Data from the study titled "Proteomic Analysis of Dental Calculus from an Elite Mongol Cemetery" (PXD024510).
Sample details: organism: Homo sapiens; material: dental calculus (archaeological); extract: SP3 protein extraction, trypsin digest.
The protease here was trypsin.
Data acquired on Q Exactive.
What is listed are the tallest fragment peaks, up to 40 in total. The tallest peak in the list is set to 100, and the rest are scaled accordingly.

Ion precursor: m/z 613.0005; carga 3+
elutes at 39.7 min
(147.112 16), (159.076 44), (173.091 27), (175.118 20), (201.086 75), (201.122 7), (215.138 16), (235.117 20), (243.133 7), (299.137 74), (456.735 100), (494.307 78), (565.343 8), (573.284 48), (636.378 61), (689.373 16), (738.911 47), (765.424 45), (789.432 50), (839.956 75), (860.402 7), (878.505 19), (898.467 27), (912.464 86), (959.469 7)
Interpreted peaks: 494.307 y4, 839.956 y15++, 201.086 internal EA, 636.378 y6, 789.432 y14++, 738.911 y13++, 765.424 y7, 159.076 b2, 173.091 internal AT, 235.117 internal PH, 878.505 y8, 215.138 internal LE-CO, 147.112 y1, 689.373 y12++, 565.343 y5, 243.133 internal LE, 860.402 b8, 959.469 b9, 201.122 internal TV
Interpretation: SATTVDREVLEAAPHLK
Confidence: 99%
Modified residues: none | Elemental formula: C79H133N23O27 | Calculated mass: 1835.9741 Da | Bonds covered: 11 of 16